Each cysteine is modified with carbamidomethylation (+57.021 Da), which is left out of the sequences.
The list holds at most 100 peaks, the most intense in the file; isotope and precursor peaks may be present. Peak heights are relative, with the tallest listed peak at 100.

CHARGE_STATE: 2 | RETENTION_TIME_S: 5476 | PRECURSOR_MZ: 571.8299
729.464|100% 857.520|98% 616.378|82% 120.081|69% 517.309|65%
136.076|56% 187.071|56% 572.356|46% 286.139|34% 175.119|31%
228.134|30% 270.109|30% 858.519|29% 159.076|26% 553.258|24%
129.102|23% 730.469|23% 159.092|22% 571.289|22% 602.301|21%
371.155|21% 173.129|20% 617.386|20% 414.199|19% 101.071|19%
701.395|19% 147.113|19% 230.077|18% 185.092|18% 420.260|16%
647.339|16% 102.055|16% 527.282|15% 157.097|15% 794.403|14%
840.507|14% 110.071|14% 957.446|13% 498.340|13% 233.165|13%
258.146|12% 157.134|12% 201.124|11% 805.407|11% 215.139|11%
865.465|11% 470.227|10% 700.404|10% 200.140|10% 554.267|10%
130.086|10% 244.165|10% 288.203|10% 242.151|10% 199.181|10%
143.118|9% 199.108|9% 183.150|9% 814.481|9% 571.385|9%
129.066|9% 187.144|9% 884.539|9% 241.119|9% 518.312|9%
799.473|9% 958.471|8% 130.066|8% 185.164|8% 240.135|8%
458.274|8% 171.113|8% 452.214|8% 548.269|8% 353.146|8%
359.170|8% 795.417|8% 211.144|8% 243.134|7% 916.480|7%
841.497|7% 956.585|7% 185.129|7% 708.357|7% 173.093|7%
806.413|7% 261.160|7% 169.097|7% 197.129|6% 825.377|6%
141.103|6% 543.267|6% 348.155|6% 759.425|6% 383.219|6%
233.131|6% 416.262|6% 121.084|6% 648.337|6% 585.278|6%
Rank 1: DAVQLVTQLR, probability 99%
Mods: none
Elemental formula: C49H87N15O16
Precursor error: -0.2 ppm
Intensity explained: 40%
Measured neutral mass: 1141.645 Da
Peak annotations:
175.119	y1
288.203	y2
416.262	y3
517.309	y4
616.378	y5
729.464	y6
857.520	y7
956.585	y8
187.071	b2
286.139	b3
414.199	b4
527.282	b5
420.260	y7-H2O²⁺
159.076	a2
258.146	a3
101.071	imm Q
518.312	y4 13C
617.386	y5 13C
730.469	y6 13C
858.519	y7 13C

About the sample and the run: Digestion enzyme: trypsin. These are HCD spectra acquired on Orbitrap Exploris 480.